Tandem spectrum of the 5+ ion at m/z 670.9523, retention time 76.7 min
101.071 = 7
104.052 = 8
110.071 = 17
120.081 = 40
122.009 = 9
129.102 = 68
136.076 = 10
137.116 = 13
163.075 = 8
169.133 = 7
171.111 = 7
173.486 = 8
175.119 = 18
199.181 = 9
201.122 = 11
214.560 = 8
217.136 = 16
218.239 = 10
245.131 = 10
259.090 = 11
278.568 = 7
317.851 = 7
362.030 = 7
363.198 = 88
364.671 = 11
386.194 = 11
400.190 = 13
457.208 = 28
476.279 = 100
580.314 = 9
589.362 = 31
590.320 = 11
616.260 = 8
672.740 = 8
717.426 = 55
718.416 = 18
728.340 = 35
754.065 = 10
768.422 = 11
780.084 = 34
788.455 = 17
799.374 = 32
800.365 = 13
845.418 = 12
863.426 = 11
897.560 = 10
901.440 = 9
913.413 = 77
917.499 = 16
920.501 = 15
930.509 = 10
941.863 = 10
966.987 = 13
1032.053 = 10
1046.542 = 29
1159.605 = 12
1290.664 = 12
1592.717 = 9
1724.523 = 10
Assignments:
175.12: y1
363.20: y3
476.28: y4
589.36: y5
717.43: y7
788.46: y8
917.50: y9
1046.54: y10
580.31: y11²⁺
1290.66: y12
930.51: y18²⁺
780.08: y23³⁺
245.13: b2
201.12: b3²⁺
728.34: b6
364.67: b6²⁺
799.37: b7
400.19: b7²⁺
913.41: b8
457.21: b8²⁺
901.44: b18-NH3²⁺
217.14: a2
171.11: int. VA
259.09: int. EE
104.05: immonium M
110.07: immonium H
Candidate peptides:
#1 IMRPDDANVAGNVHGGTILKMIEEAGAIISTR selected as M+1, 0.85
#2 IMRPDDANVAGN[Deamidated]VHGGTILKMIEEAGAIISTR, 0.05
Theoretical neutral mass: 3348.7282 Da | Share of listed intensity explained: 63% | Source protein: Cytosolic acyl coenzyme A thioester hydrolase (ACOT7, O00154) | Organism: Homo sapiens | Neutral mass: 3349.725 Da (M+1 peak) | Order not shown by the fragments: I1-M2, P4-D6, A10-H14, G15-K20, G26-A27, S30-T31

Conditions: The sample was sourced from Homo sapiens. Sample details: material: cell lysate; method: SILAC, Q Exactive; silac pair: MCF-10A vs MCF-7. Protein cleavage by trypsin. MS2 fragmentation method: HCD.